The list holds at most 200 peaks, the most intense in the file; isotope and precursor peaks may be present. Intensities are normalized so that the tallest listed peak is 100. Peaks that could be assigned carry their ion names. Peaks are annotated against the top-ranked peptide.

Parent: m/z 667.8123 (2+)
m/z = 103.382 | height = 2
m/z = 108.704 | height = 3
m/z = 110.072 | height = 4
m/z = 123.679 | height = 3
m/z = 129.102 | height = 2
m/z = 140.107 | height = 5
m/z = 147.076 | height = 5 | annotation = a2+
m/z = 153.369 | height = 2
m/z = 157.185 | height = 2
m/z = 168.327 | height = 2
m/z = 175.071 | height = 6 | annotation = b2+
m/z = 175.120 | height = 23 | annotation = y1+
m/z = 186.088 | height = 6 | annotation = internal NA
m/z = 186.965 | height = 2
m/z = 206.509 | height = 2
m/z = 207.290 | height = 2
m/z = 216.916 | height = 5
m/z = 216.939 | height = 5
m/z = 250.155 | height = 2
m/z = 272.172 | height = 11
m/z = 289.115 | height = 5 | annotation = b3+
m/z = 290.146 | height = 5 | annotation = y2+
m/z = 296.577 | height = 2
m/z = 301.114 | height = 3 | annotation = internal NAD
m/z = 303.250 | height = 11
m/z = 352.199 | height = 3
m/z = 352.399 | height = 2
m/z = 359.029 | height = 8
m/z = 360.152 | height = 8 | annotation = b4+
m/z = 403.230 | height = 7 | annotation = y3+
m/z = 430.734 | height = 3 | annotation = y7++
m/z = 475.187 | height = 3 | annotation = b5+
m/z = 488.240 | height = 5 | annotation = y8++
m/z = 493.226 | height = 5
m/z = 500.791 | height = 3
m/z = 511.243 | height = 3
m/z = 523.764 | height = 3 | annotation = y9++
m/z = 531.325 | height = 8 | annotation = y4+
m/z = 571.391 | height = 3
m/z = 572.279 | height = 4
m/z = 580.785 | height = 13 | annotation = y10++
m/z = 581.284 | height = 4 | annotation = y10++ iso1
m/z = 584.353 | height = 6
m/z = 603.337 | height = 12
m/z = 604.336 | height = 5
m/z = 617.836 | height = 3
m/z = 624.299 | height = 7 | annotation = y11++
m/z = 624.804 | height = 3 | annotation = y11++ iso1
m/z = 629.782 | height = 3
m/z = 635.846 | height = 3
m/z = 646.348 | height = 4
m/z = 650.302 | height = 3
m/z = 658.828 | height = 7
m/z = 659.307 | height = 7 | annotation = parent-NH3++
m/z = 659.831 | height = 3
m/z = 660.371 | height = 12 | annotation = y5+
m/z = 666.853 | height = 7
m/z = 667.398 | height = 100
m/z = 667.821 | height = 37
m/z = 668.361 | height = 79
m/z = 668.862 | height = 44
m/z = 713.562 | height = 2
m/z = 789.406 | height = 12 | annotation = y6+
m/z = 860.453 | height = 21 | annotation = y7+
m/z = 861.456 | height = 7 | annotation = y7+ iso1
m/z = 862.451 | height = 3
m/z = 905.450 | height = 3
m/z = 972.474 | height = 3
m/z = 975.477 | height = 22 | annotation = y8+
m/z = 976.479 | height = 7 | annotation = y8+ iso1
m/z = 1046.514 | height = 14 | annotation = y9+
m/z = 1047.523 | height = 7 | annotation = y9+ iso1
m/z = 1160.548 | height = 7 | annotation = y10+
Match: SSNADAEEKLDR - 99%
Mods: none
Theoretical neutral mass: 1333.6110 Da
Precursor mass error: -0.7 ppm
Share of listed intensity explained: 35%
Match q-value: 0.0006
Source protein: Polyglutamine-binding protein 1 (PQBP1, O60828)
Species: Homo sapiens
Order not fixed by the main ion series: none

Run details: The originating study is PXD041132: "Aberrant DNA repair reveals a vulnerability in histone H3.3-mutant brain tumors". This one is from Homo sapiens. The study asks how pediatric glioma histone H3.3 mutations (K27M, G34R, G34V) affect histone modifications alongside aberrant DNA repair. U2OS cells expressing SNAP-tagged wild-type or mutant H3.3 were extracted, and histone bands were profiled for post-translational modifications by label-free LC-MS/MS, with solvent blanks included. Sample conditions: strain: U2OS; material: cells (histone gel bands from total extract). Cleavage enzyme: trypsin. For these measurements the instrument was Q Exactive HF and fragmentation was done by HCD.